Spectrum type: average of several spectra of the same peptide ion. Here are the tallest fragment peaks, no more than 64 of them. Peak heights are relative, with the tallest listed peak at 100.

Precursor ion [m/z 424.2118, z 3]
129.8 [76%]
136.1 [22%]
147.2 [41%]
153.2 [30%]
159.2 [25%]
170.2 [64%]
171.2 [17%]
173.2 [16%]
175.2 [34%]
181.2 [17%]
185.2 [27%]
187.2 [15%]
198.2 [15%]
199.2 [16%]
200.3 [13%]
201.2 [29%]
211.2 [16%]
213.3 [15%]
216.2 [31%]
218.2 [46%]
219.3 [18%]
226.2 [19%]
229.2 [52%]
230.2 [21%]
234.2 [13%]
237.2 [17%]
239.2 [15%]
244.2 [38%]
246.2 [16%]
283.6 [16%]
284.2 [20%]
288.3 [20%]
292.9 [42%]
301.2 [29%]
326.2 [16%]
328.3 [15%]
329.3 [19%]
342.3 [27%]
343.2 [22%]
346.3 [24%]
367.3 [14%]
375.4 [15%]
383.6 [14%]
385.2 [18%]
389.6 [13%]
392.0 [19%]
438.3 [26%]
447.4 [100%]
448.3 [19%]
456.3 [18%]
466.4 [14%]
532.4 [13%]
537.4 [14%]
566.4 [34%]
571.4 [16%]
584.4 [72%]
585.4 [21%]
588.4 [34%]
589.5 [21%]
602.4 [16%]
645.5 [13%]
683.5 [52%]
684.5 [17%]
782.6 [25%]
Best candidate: NMNEVVHTQAK
Conf.: confident
Not ruled out: none close
Modifications: none
Molecular formula: C52H87N17O18S
Monoisotopic mass: 1269.6136 Da
Bonds covered: 9 of 10
Residues the ladder does not order: N1-M2
Labelled peaks:
| m/z | ion |
|---|---|
| 147.2 | y1 |
| 201.2 | y2-NH3 |
| 218.2 | y2 |
| 246.2 | b2 |
| 292.9 | y5++ |
| 328.3 | y3-H2O |
| 329.3 | y3-NH3 |
| 342.3 | y6++ |
| 346.3 | y3 |
| 392.0 | y7++ |
| 447.4 | y4 |
| 448.3 | y4 isotope |
| 456.3 | y8++ |
| 584.4 | y5 |
| 585.4 | y5 isotope |
| 588.4 | b5 |
| 683.5 | y6 |
| 684.5 | y6 isotope |
| 782.6 | y7 |

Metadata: Derived from Zea mays. Spectra were acquired by HCD fragmentation. Fragment masses are of low resolution, good to about 0.5 m/z.